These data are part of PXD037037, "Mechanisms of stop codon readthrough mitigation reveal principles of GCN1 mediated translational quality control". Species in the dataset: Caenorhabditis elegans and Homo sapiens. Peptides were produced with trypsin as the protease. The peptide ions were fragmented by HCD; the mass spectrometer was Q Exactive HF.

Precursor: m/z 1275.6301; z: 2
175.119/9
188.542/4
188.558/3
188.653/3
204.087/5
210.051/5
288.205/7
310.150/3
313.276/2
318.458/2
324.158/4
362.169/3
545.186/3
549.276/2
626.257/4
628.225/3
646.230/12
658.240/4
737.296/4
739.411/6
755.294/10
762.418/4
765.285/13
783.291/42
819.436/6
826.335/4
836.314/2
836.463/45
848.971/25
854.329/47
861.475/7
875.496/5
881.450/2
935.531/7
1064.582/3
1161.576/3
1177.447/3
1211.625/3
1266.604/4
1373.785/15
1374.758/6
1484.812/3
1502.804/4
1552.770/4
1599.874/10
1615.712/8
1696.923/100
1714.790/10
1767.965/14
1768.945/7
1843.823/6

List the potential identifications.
{"(ac)-ADSNDTHAPPEPVLEVPPPQEIR": "high, 99%"}

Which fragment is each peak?
y1+ = 175.119, y2+ = 288.205, y6+ = 739.411, y7+ = 836.463, y8+ = 935.531, y9+ = 1064.582, y12+ = 1373.785, y13+ = 1502.804, y14+ = 1599.874, y15+ = 1696.923, y15++ = 848.971, y16+ = 1767.965, y21++ = 1161.576, b5+ = 545.186, b6+ = 646.230, b7+ = 783.291, b8+ = 854.329, b15+ = 1615.712, b16+ = 1714.790, y7-NH3+ = 819.436, y13-H2O+ = 1484.812, b6-H2O+ = 628.225, b7-H2O+ = 765.285, b8-H2O+ = 836.314, a7+ = 755.294, a8+ = 826.335, p-H2O++ = 1266.604, THA internal = 310.150, PPE internal = 324.158